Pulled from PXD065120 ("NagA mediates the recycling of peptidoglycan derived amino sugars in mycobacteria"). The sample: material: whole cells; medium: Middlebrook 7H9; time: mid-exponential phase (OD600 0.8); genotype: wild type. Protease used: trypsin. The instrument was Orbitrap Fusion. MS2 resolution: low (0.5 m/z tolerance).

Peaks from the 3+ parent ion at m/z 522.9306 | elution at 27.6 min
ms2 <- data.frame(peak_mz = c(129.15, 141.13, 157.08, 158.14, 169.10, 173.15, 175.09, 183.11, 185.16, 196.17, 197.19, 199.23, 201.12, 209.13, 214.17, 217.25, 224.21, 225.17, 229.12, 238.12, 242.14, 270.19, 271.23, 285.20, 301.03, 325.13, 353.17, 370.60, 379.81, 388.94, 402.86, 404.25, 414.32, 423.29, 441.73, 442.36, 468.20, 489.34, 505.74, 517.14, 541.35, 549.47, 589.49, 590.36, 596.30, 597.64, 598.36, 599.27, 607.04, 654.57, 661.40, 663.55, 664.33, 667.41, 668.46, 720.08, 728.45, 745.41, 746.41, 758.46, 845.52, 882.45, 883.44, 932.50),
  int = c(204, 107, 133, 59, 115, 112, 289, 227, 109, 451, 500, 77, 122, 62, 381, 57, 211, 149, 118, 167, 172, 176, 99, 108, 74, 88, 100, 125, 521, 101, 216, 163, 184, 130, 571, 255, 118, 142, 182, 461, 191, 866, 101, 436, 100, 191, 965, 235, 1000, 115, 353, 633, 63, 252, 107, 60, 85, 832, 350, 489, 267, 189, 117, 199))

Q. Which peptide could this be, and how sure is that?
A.
  QLLDSGAHFGHQTR (confidence 0.99)

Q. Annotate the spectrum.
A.
m/z 157.08: y1-H2O
m/z 175.09: y1
m/z 214.17: a2
m/z 224.21: b2-H2O
m/z 242.14: b2
m/z 402.86: b8-H2O++
m/z 404.25: y3
m/z 441.73: y7++
m/z 505.74: y9++
m/z 517.14: parent-H2O+++
m/z 541.35: y4
m/z 549.47: y10++
m/z 596.30: b6-H2O
m/z 598.36: y5
m/z 599.27: y5 isotope
m/z 607.04: y11++
m/z 663.55: y12++
m/z 667.41: b7-H2O
m/z 668.46: b7-H2O isotope
m/z 720.08: y13++
m/z 728.45: y6-NH3
m/z 745.41: y6
m/z 746.41: y6 isotope
m/z 882.45: y7
m/z 883.44: y7 isotope

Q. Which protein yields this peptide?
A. Small ribosomal subunit protein uS2 (rpsB, A0QVB8), residues 8 to 21.